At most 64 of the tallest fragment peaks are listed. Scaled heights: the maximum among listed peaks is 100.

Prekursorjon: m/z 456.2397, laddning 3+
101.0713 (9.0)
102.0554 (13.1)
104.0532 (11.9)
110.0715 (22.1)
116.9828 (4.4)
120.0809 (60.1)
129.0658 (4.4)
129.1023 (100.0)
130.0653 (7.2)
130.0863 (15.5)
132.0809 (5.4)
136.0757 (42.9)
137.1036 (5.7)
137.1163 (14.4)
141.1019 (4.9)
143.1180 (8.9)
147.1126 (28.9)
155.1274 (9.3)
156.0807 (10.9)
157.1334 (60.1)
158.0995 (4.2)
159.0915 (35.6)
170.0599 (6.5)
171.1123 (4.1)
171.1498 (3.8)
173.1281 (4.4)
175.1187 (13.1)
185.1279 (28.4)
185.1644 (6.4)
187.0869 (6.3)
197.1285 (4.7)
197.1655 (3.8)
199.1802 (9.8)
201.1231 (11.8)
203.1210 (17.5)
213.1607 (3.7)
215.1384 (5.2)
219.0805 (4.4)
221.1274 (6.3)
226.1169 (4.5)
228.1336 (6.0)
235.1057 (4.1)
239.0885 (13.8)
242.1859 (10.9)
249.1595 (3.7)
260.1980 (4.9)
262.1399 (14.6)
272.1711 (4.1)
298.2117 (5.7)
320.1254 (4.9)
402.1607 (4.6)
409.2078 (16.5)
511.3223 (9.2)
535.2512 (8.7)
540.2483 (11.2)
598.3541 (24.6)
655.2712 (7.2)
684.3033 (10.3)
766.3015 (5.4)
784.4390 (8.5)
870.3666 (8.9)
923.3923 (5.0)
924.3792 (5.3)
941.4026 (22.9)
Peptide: ALLKASQDMFDK
Assignment confidence: high, 99%
PTMs: none; Elemental formula: C60H99N15O19S; Monoisotopic mass: 1365.6962 Da; Error: +0.8 ppm; Intensity explained: 51%; Bond coverage: 9 of 11; Source protein: Hydroxymethylglutaryl-CoA synthase, mitochondrial (HMGCS2, P54868); Precursor neutral mass: 1365.697 Da
Peak annotations: immonium Q = 101.07 | immonium M = 104.05 | immonium F = 120.08 | y1-H2O = 129.10 | y1-NH3 = 130.09 | y1 = 147.11 | a2 = 157.13 | b2 = 185.13 | y2 = 262.14 | b3 = 298.21 | int ASQD = 402.16 | y3 = 409.21 | y9++ = 535.25 | y4 = 540.25 | y5 = 655.27 | y6-NH3 = 766.30 | y7 = 870.37 | y8-H2O = 923.39 | y8-NH3 = 924.38 | y8 = 941.40

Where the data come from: Organism(s): Homo sapiens. Experimental condition: material: breast tumour tissue (FFPE) spiked with super-SILAC mix. The proteins were cleaved with trypsin. The peptide ions were fragmented by HCD.